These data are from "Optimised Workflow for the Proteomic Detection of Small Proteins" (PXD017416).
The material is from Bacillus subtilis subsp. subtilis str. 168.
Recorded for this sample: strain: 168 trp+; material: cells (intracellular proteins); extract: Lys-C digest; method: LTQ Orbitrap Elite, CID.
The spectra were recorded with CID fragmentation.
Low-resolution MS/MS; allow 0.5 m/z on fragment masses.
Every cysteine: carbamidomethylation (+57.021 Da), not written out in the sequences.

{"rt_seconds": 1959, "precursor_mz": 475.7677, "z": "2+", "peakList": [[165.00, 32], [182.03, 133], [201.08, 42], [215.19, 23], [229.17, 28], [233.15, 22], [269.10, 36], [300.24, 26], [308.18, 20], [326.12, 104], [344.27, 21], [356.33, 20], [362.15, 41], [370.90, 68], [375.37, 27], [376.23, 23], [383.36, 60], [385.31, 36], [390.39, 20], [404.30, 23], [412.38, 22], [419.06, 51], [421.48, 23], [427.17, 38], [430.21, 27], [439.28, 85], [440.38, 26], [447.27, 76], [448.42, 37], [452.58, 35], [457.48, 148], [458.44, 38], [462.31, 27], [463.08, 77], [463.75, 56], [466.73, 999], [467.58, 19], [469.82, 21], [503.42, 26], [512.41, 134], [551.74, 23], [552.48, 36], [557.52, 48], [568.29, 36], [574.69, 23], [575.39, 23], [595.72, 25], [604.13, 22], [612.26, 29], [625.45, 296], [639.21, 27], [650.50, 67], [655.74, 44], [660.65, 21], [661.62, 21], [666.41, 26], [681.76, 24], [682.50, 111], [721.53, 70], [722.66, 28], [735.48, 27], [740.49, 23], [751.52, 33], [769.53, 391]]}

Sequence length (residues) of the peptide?
A total of 8 residues.

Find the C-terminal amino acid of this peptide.
Tyrosine, Y.

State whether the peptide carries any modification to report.
None.

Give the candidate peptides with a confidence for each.
RLIEIGSY [99%]

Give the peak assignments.
y1+ 182.03, y2+ 269.10, y3+ 326.12, y4+ 439.28, y5+ 568.29, b3+ 383.36, b4+ 512.41, b5+ 625.45, b6+ 682.50, b7+ 769.53, y3-H2O+ 308.18, b7-H2O+ 751.52, precursor-H2O++ 466.73, y4+ isotope 440.38

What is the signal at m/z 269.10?
m/z 269.10 is y2+: the last 2 residues (SY), charge 1+.

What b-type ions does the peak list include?
b3, b4, b5, b6 and b7.

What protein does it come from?
Small ribosomal subunit protein uS13 (rpsM, P20282), residues 79 to 86.